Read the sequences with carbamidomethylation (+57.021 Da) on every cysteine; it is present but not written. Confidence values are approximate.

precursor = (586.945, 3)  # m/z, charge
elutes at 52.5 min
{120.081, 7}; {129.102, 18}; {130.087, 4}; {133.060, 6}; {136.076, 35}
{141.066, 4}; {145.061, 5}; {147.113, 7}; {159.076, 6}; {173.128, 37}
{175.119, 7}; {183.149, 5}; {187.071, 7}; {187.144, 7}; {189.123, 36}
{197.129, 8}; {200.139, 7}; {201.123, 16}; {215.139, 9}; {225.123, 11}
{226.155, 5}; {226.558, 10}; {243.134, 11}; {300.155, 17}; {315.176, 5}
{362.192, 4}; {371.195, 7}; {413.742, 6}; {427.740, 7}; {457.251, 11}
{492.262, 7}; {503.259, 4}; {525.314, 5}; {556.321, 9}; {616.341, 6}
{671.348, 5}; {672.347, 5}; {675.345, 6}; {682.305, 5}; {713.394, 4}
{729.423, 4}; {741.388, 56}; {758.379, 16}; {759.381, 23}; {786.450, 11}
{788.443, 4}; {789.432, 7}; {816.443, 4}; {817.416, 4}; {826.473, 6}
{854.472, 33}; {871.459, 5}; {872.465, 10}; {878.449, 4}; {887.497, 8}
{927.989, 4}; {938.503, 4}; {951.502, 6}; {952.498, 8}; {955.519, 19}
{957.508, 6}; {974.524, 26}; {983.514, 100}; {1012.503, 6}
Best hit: GEYPKIEPYDGSFEK
ID confidence: 90%
PTMs: none
Molecular formula: C81H115N17O27
Calculated monoisotopic mass: 1757.8148 Da
Explained intensity: 13%
Organism: Fervidobacterium pennivorans
Measured neutral mass: 1757.813 Da
Order taken from the database: G1-E2, Y3-E7, P8-Y9, D10-E14
Peak assignments:
  136.076 immonium Y
  129.102 y1-18
  187.071 b2
  120.081 immonium F
  147.113 y1
  159.076 a2
  671.348 b6-17
  682.305 y6
  817.416 b7
  130.087 y1-17

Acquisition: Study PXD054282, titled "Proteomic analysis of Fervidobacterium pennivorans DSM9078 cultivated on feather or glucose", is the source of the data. Taxonomy: Fervidobacterium pennivorans DSM 9078. Recorded for this sample: strain: DSM 9078; genome: CP003260. Proteins were digested with trypsin. Tandem mass spectra were obtained on Orbitrap Exploris 480.